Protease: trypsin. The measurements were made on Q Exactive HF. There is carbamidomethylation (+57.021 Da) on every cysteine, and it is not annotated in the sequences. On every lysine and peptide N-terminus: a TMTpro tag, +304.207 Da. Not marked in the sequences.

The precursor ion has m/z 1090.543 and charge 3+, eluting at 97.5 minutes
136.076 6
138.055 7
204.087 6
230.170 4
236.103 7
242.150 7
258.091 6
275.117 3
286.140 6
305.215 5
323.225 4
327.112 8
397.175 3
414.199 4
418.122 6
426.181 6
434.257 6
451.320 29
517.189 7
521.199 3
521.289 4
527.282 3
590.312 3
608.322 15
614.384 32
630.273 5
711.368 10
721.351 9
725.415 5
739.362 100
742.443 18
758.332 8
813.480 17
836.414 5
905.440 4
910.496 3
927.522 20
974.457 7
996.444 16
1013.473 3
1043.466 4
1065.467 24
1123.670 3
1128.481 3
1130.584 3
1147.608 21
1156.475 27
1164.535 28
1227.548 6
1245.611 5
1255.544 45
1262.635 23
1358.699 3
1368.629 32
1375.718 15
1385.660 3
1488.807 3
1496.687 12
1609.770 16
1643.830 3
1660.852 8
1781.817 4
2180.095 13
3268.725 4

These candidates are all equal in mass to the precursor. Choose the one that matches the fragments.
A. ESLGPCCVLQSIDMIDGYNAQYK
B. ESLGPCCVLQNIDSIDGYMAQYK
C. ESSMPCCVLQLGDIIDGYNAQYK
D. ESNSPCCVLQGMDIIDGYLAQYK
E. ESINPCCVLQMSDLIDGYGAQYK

C, namely ESSMPCCVLQLGDIIDGYNAQYK.

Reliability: secure, 99%
Peak labels:
- 451.320: y1
- 614.384: y2
- 742.443: y3
- 813.480: y4
- 927.522: y5
- 1147.608: y7
- 1262.635: y8
- 1375.718: y9
- 1488.807: y10
- 1660.852: y12
- 434.257: b1
- 521.289: b2
- 608.322: b3
- 739.362: b4
- 836.414: b5
- 996.444: b6
- 1156.475: b7
- 1255.544: b8
- 1368.629: b9
- 1496.687: b10
- 1609.770: b11
- 1781.817: b13
- 725.415: y3-NH3
- 910.496: y5-NH3
- 1130.584: y7-NH3
- 1245.611: y8-NH3
- 1358.699: y9-NH3
- 1643.830: y12-NH3
- 590.312: b3-H2O
- 721.351: b4-H2O
- 711.368: a4
- 1128.481: a7
- 1227.548: a8
- 242.150: internal LQ
- 258.091: internal PC
- 286.140: internal LGD
- 414.199: internal QLGD
- 418.122: internal PCC
- 517.189: internal PCCV
- 630.273: internal PCCVL
- 758.332: internal PCCVLQ
- 136.076: Imm-Y
- 305.215: tag ion